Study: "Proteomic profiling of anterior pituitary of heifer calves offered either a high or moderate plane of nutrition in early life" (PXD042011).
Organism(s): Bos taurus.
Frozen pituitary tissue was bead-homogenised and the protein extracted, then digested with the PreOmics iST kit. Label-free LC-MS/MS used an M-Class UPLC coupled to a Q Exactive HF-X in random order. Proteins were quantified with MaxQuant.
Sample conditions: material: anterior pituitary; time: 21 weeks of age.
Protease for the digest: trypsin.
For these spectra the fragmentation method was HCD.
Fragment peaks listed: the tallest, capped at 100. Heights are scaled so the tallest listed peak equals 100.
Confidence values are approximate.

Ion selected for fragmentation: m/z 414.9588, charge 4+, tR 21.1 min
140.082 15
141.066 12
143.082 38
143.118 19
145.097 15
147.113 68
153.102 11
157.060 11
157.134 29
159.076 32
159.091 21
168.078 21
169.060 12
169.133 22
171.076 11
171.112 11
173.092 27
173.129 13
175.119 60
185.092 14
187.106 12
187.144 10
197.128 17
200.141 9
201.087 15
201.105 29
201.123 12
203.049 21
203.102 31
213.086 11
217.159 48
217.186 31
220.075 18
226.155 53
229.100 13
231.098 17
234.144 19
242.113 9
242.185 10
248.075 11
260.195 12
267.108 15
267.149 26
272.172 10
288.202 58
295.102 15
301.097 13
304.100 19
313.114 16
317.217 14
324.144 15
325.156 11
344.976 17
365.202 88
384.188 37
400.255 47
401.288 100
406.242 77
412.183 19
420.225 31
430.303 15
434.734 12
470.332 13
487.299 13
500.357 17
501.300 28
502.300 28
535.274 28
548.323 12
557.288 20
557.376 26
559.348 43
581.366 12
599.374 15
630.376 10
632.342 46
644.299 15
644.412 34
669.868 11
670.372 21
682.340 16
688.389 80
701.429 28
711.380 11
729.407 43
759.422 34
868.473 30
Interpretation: C[+57.0215]SATGSPKPTIHWSK (fairly confident)
Molecular formula: C72H113N21O22S
Calculated mass: 1655.8090 Da
Mass error: -1.7 ppm
Share of listed intensity explained: 13%
Organism: Bos taurus
Neutral mass: 1655.806 Da
Interpreted peaks: y1+ (147.11), imm. W (159.09), a2+ (220.08), y2+ (234.14), b2+ (248.08), b3-H2O+ (301.10), y3+ (420.23), y7++ (434.73), y4+ (557.29), y12++ (669.87), y5+ (670.37), y7+ (868.47)